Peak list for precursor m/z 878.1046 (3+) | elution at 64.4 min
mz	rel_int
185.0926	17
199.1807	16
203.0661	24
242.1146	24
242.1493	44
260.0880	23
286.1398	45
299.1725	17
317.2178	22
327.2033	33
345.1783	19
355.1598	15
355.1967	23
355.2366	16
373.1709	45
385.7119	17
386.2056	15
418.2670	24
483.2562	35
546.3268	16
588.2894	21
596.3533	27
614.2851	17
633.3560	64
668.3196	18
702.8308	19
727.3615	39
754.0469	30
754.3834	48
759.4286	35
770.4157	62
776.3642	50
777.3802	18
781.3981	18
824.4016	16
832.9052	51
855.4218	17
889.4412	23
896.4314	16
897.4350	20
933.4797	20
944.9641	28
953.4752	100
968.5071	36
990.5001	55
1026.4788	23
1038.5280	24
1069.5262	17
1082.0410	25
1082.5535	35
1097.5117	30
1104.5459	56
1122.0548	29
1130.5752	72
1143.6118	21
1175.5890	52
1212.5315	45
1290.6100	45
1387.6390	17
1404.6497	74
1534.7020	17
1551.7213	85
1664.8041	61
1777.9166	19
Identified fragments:
y3 +GLK 317.2178
y4 +T 418.2670
y5 +Q 546.3268
y6 +S 633.3560
y7 +H 770.4157
y7(2+) 385.7119
y8 +Y 933.4797
y9 +G 990.5001
y10 +N 1104.5459
y11 +A 1175.5890
y11(2+) 588.2894
y12 +D 1290.6100
y13 +N 1404.6497
y13(2+) 702.8308
y14 +F 1551.7213
y14(2+) 776.3642
y15 +I 1664.8041
y15(2+) 832.9052
y16(2+) +I 889.4412
y18(2+) +GA 953.4752
y20(2+) +GI 1038.5280
y21(2+) +S 1082.0410
y22(2+) +P 1130.5752
b3 +LGD 286.1398
b4 +S 373.1709
b7 +PSG 614.2851
b8 +I 727.3615
b10 +GA 855.4218
b11 +I 968.5071
y13-NH3 1387.6390
y14-NH3 1534.7020
y15-NH3(2+) 824.4016
y18-NH3(2+) 944.9641
y22-NH3(2+) 1122.0548
b4-H2O 355.1598
a4 345.1783
int SP 185.0926
int DS 203.0661
int PSG 242.1146
int IGA 242.1493
int GDS 260.0880
int GIGA 299.1725
int PSGI 355.1967
int IGAI 355.2366
int PSGIGA 483.2562
Rank 1: LGDSPSGIGAIIFNDANGYHSQTGLK
ID confidence: near certain, 99%
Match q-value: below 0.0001
Order taken from the database: L1-D3, G9-A10, G24-K26

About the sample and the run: Sample species: Maribacter sp. MAR_2009_72. Sample conditions: strain: MAR_2009_72 (DSM 29384); material: cells; medium: HaHa_100V with 0.3 g/L casamino acids; treatment: galactose; dose: 2 g/L; time: harvest at OD600 0.25. The digest was prepared with trypsin. Acquisition: HCD on Q Exactive HF.